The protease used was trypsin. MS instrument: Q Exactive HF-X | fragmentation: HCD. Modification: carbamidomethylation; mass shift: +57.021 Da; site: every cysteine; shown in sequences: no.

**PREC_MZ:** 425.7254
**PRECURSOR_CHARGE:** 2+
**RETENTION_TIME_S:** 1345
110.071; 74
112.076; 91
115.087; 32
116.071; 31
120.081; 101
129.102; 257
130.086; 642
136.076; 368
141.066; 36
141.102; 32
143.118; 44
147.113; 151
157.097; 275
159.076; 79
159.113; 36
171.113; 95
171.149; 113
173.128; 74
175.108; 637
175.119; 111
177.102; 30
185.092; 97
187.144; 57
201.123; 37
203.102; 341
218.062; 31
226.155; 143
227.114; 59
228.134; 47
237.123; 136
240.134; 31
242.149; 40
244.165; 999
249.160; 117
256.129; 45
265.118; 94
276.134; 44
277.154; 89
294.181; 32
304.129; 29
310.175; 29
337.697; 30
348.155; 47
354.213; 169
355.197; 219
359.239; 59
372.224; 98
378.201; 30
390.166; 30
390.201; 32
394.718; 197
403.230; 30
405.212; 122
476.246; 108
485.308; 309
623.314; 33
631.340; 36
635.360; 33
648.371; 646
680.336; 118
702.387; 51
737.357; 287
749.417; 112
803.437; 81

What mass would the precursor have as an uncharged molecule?
Mass (neutral) 849.436 Da, computed as (m/z − 1.00728) × 2.

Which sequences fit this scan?
#1 LGGFGGSQK (0.99)

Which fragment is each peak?
- 147.113: y1
- 476.246: y5
- 623.314: y6
- 680.336: y7
- 737.357: y8
- 171.113: b2
- 228.134: b3
- 129.102: y1-18
- 130.086: y1-17
- 143.118: a2
- 120.081: F immonium

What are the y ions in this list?
y1, y5, y6, y7 and y8.

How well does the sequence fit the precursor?
The expected m/z is 425.7245, making the error +2.1 ppm.